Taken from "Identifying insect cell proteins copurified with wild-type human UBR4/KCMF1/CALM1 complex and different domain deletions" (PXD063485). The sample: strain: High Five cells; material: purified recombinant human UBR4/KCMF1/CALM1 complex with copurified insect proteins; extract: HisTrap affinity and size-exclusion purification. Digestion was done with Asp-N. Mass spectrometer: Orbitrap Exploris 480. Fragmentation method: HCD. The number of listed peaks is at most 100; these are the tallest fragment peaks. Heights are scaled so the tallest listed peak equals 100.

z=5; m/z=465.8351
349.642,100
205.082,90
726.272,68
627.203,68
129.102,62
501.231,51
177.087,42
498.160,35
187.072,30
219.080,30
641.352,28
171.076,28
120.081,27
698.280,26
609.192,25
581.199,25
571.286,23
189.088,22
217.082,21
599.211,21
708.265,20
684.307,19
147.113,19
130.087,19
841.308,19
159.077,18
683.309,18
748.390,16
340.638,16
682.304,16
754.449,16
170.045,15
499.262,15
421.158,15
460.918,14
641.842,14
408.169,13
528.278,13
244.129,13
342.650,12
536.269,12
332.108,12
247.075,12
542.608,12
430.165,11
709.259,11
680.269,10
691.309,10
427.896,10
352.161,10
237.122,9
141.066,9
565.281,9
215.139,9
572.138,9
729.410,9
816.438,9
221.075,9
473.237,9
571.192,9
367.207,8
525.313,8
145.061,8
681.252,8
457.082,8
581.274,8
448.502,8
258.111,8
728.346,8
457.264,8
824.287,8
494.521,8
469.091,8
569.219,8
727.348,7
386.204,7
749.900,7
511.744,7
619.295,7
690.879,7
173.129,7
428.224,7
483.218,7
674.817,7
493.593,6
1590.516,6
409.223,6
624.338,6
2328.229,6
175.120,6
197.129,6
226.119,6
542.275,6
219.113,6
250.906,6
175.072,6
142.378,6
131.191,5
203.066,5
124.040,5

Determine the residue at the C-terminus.
Lysine, symbol K.

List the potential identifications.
{"DKAGEISEDVHEKASGFGHAIK": "99%"}

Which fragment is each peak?
| m/z | ion |
|---|---|
| 129.102 | y1-H2O |
| 501.231 | b5 |
| 120.081 | imm. F |
| 571.286 | y16+++ |
| 147.113 | y1 |
| 130.087 | y1-NH3 |
| 748.390 | y14++ |
| 499.262 | y14+++ |
| 460.918 | y13+++ |
| 244.129 | b2 |
| 542.608 | y15+++ isotope |
| 427.896 | y12+++ |
| 729.410 | y7 |
| 816.438 | y8 |
| 473.237 | a5 |
| 525.313 | y5 |
| 690.879 | y13++ |
| 483.218 | b5-H2O |
| 226.119 | b2-H2O |
| 542.275 | y15+++ |

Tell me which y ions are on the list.
y1, y5, y7, y8, y12, y13, y14, y15 and y16.

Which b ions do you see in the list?
b2 and b5.

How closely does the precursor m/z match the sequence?
Computed m/z 465.8352, giving -0.2 ppm error.